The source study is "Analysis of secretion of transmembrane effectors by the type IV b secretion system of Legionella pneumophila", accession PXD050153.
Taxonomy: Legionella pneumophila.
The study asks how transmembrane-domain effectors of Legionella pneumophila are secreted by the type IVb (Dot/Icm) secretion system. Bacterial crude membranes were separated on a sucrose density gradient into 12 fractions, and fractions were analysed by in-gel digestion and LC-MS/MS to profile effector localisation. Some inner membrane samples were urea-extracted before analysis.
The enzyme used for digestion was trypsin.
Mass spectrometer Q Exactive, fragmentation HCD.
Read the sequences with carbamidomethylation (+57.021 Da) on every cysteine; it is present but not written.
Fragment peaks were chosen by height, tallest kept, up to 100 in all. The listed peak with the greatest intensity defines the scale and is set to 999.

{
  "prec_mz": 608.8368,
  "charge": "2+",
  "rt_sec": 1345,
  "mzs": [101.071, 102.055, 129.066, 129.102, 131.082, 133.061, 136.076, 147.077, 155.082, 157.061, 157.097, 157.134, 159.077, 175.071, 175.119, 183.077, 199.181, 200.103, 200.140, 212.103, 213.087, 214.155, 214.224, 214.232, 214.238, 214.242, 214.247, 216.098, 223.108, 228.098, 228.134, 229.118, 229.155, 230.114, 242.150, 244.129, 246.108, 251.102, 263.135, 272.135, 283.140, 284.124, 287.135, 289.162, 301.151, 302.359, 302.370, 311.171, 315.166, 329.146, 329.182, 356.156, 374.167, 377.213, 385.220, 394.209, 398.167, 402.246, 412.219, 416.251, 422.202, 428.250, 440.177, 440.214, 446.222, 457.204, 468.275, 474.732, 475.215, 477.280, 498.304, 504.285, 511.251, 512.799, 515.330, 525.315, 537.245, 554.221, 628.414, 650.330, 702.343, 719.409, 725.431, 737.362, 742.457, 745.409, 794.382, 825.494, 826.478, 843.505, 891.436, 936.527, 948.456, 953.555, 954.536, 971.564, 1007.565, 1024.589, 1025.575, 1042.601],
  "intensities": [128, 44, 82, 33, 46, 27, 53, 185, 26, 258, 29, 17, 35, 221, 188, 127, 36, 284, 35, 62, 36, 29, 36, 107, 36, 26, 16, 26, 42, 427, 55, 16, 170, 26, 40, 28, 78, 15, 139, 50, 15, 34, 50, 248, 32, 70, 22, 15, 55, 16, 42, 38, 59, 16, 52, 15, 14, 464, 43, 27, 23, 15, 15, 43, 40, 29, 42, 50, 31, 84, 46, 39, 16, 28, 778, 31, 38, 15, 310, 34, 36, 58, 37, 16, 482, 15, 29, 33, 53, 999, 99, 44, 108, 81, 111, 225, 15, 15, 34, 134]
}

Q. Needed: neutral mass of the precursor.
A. Neutral mass: 1215.659 Da; formula: (m/z − 1.00728) × 2.

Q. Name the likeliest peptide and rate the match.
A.
  SSAQTNILLNR (0.99)

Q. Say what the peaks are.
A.
101.071,immonium Q
131.082,int(SA-28)
147.077,a_2
157.061,b_2-18
159.077,int(SA)
175.071,b_2
175.119,y_1
200.103,int(AQ)
200.140,int(NI-28)
212.103,int(QT-18)
216.098,int(TN)
228.098,b_3-18
228.134,int(NI)
230.114,int(QT)
246.108,b_3
272.135,y_2-17
283.140,int(AQT-18)
287.135,int(SAQ)
289.162,y_2
301.151,int(AQT)
311.171,int(TNI-18)
329.182,int(TNI)
356.156,b_4-18
374.167,b_4
385.220,y_3-17
402.246,y_3
457.204,b_5-18
475.215,b_5
477.280,y_8-18^2
498.304,y_4-17
512.799,y_9-18^2
515.330,y_4
628.414,y_5
702.343,b_7
725.431,y_6-17
742.457,y_6
825.494,y_7-18
826.478,y_7-17
843.505,y_7
953.555,y_8-18
954.536,y_8-17
971.564,y_8
1024.589,y_9-18
1025.575,y_9-17
1042.601,y_9